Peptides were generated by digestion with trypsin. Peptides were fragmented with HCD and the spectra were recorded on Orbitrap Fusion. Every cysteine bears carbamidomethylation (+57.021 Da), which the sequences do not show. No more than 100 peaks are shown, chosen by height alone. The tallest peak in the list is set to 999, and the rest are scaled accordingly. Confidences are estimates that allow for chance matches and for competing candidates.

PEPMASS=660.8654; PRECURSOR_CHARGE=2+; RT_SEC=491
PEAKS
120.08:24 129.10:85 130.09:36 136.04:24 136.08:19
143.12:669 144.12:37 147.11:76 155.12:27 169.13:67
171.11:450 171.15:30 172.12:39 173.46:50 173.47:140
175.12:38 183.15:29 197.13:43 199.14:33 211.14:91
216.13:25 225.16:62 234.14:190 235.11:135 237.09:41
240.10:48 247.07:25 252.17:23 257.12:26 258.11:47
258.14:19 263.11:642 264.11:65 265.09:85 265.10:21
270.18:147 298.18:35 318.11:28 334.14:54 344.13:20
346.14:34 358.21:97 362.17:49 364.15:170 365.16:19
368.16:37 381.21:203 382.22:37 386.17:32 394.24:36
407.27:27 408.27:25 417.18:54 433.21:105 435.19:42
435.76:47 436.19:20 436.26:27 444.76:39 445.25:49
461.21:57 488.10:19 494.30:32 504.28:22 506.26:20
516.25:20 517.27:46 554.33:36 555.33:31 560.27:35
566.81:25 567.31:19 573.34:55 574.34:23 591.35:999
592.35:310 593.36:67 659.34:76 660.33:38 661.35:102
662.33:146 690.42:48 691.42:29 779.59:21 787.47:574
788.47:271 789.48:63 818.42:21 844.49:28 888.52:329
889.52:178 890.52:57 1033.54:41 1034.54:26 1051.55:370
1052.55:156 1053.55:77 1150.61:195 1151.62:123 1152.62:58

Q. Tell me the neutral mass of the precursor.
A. The value is 1319.716 Da, the product of (m/z − 1.00728) and 2.

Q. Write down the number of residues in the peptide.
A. 12 residues.

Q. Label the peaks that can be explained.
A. 120.08 -> imm. F; 129.10 -> y1-H2O+; 130.09 -> y1-NH3+; 147.11 -> y1+; 216.13 -> y2-H2O+; 234.14 -> y2+; 298.18 -> internal-TPV; 346.14 -> internal-M(+15.99)TP; 358.21 -> internal-PLF; 381.21 -> y3+; 382.22 -> y3+ M+1; 394.24 -> y7++; 407.27 -> internal-PVPL; 433.21 -> b4+; 435.76 -> y8-H2O++; 436.26 -> y8-H2O++ M+1; 444.76 -> y8++; 445.25 -> internal-PLFS; 494.30 -> y4+; 516.25 -> b5-H2O+; 554.33 -> internal-PVPLF; 573.34 -> y5-H2O+; 574.34 -> y5-H2O+ M+1; 591.35 -> y5+; 592.35 -> y5+ M+1; 593.36 -> y5+ M+2; 690.42 -> y6+; 691.42 -> y6+ M+1; 787.47 -> y7+; 788.47 -> y7+ M+1; 789.48 -> y7+ M+2; 888.52 -> y8+; 889.52 -> y8+ M+1; 890.52 -> y8+ M+2

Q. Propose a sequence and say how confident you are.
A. SVVM(+15.99)TPVPLFSK
Certainty: 99%
Other contenders: none in contention